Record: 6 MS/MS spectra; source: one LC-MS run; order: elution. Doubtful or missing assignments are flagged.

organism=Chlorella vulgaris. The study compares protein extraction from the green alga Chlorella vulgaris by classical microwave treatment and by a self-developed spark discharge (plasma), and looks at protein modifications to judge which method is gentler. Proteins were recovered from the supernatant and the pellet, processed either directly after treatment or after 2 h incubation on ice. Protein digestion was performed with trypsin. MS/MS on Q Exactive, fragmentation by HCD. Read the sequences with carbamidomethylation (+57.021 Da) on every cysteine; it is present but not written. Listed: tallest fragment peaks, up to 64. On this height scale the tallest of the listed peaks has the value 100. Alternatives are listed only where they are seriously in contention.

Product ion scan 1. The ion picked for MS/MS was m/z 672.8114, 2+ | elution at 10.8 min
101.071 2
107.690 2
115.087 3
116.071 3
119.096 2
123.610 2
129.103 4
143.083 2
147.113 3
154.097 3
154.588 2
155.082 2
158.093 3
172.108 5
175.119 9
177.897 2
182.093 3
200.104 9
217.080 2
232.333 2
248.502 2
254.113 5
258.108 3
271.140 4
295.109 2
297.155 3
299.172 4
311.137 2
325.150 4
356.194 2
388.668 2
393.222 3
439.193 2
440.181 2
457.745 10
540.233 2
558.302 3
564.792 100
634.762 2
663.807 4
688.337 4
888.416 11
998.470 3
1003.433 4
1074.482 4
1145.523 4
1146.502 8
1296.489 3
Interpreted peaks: 888.416 y7 | 200.104 b2 | 175.119 y1 | 172.108 a2 | 254.113 b3-NH3 | 1145.523 y10 | 1003.433 y8 | 688.337 y5 | 1074.482 y9 | 325.150 b4-NH3 | 663.807 prec-H2O^2 | 271.140 b3 | 258.108 internal AAD | 158.093 y1-NH3 | 182.093 b2-H2O | 101.071 a1 | 440.181 b5-NH3 | 439.193 b5-H2O
Peptide candidates: {"QAAADAEQQEQR": "98%"}
Elemental formula: C52H85N19O23; Calculated monoisotopic mass: 1343.6066 Da; Protein: Uncharacterized protein (D9Q98_010198, A0A9D4TN84); Protein positions: 136-147

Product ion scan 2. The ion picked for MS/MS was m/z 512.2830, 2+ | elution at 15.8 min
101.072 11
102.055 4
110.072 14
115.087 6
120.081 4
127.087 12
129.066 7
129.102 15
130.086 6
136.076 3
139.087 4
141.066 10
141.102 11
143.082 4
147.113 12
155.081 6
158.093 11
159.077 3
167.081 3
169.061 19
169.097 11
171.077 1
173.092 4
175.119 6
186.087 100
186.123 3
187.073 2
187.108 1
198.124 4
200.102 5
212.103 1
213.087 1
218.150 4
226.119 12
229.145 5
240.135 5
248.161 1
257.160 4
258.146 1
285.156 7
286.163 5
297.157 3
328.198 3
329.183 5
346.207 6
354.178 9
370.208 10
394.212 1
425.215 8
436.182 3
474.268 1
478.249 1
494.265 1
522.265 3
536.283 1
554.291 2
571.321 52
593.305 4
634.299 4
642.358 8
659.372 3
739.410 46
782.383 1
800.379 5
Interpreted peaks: 186.087 b2 | 571.321 y5 | 739.410 y7 | 169.061 b2-NH3 | 129.102 y1-H2O | 147.113 y1 | 226.119 internal PQ | 141.102 internal PA-CO | 169.097 internal PA | 101.072 imm. Q | 158.093 a2 | 370.208 y7^2 | 354.178 internal PQQ | 642.358 y6 | 425.215 internal APQQ | 285.156 b3 | 130.086 y1-NH3 | 346.207 y3 | 286.163 y5^2 | 329.183 y3-NH3 | 200.102 internal QA | 198.124 internal PQ-CO | 218.150 y2 | 593.305 internal PAPQQA | 257.160 a3 | 328.198 y3-H2O | 297.157 internal APQ | 522.265 internal PAPQQ | 554.291 y5-NH3 | 474.268 y4 | 394.212 internal PAPQ
Peptide candidates: {"ANVPAPQQAK": "99%"}
Elemental formula: C44H74N14O14; Calculated monoisotopic mass: 1022.5509 Da; Protein: Eukaryotic translation initiation factor 3 30 kDa subunit (D9Q98_008532, A0A9D4TI92); Protein positions: 43-52

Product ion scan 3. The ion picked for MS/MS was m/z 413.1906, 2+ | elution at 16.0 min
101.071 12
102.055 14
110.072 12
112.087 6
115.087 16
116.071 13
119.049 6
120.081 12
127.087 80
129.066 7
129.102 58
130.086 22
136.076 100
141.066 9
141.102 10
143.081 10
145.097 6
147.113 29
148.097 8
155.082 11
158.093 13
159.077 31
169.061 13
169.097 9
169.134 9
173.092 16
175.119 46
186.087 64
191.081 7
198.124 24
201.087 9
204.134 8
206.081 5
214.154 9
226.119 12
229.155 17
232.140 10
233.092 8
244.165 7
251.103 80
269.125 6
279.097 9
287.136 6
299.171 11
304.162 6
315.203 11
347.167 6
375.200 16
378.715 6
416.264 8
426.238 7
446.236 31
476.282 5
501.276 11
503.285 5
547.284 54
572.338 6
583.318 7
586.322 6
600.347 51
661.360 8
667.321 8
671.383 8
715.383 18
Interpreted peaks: 136.076 imm. Y | 251.103 a2 | 547.284 y5 | 175.119 y1 | 446.236 y4 | 375.200 y3 | 102.055 imm. E | 158.093 y1-NH3 | 279.097 b2 | 112.087 imm. R-NH3 | 304.162 y2 | 287.136 y2-NH3 | 347.167 y6-NH3^2
Peptide candidates: {"DYTAAER": "85%"}
Elemental formula: C34H52N10O14; Calculated monoisotopic mass: 824.3664 Da; Protein: Nitrate transporter (D9Q98_009253, A0A9D4YX29); Protein positions: 531-537

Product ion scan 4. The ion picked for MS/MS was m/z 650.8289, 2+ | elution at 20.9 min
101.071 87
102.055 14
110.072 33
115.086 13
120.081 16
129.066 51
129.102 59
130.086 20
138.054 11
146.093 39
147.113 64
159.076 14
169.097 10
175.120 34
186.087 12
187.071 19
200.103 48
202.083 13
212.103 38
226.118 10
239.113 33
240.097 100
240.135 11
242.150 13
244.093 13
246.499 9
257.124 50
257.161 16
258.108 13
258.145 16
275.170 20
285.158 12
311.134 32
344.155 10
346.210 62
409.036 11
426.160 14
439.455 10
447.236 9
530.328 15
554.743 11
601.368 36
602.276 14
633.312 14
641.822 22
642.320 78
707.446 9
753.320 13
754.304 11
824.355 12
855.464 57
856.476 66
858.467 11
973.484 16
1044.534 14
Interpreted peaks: 240.097 b2-NH3 | 101.071 a1 | 642.320 prec-NH3^2 | 147.113 y1 | 346.210 y3 | 129.102 y1-H2O | 257.124 b2 | 200.103 internal QA | 601.368 y6 | 239.113 b2-H2O | 311.134 b3-NH3 | 641.822 prec-H2O^2 | 275.170 y2 | 130.086 y1-NH3 | 187.071 internal AD | 257.161 y2-H2O | 973.484 y9 | 258.145 y2-NH3 | 530.328 y5 | 102.055 imm. E | 1044.534 y10 | 159.076 internal AD-CO | 426.160 b4-NH3 | 753.320 b7-H2O | 258.108 internal EQ | 824.355 b8-H2O | 858.467 y8 | 754.304 b7-NH3
Peptide candidates: {"QQADEQAAIAQK": "99%"}
Elemental formula: C53H89N17O21; Calculated monoisotopic mass: 1299.6419 Da; Protein: MI domain-containing protein (D9Q98_009630, A0A9D4TFM1); Protein positions: 717-728

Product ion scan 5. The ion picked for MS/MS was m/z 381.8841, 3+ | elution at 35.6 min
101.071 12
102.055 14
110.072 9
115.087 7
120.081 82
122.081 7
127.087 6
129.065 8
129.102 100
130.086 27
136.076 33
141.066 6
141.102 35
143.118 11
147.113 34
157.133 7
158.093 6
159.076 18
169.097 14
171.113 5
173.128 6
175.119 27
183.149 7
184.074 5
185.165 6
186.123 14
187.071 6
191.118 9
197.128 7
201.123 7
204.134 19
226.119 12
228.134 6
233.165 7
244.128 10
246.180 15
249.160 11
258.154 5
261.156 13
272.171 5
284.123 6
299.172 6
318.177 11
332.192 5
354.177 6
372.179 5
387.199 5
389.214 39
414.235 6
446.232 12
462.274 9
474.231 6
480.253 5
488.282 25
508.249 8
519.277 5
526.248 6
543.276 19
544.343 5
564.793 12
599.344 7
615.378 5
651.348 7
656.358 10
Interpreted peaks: 129.102 y1-H2O | 147.113 y1 | 130.086 y1-NH3 | 204.134 y2 | 186.123 y2-H2O | 261.156 y3 | 244.128 y3-NH3 | 332.192 y4
Peptide candidates: {"TSALPSLAAAGGK": "75%"}

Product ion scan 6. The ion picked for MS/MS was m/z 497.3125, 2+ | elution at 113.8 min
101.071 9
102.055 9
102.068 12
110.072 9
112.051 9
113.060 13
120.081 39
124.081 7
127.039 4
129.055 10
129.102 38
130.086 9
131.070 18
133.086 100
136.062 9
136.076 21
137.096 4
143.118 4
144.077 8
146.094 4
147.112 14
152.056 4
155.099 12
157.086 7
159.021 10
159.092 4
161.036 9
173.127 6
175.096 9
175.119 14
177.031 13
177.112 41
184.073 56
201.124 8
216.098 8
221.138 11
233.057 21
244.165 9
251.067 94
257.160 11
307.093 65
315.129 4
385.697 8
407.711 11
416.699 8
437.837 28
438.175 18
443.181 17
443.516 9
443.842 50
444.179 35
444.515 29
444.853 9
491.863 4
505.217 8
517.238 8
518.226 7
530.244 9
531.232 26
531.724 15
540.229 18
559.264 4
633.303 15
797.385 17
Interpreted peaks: none
Peptide candidates: unassigned